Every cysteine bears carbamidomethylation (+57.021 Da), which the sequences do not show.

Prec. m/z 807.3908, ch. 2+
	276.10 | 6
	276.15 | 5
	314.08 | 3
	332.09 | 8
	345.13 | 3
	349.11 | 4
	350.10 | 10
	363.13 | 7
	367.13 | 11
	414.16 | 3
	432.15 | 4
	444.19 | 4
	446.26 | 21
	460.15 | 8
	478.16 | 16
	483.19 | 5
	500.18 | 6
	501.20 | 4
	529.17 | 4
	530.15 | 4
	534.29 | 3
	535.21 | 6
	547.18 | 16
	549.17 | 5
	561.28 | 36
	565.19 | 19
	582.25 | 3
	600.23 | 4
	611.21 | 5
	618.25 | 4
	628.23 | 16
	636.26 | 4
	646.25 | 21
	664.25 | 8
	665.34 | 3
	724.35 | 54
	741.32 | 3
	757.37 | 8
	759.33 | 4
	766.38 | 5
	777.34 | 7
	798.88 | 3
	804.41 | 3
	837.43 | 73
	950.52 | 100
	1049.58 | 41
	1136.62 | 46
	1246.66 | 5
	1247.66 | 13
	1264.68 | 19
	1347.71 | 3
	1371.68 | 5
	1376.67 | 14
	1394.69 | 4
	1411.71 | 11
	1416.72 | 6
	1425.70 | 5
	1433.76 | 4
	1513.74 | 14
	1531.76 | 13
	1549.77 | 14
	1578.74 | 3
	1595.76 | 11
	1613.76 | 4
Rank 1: DSM(ox)QSVILYDGLEK
Confidence: almost certain
Modifications: oxidation on M3
Calculated mass: 1612.7654 Da
Mass error: +1.0 ppm
Precursor neutral mass: 1612.767 Da
Peak identities: int(M(ox)Q) 276.10 | y2 276.15 | b3-H2O 332.09 | b3 350.10 | b4-CH4SO 414.16 | y4 446.26 | b4-H2O 460.15 | b4 478.16 | b5-H2O 547.18 | y5 561.28 | b5 565.19 | a6 636.26 | b6-H2O 646.25 | b6 664.25 | y6 724.35 | b7-H2O 759.33 | b7 777.34 | precursor-NH3++ 798.88 | y7 837.43 | y8 950.52 | y9 1049.58 | y10 1136.62 | y11-H2O 1246.66 | y11-NH3 1247.66 | y11 1264.68 | y12-CH4SO 1347.71 | y12-NH3 1394.69 | y12 1411.71 | precursor 1613.76

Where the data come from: Proteolysis: trypsin. Acquisition instrument: timsTOF Pro.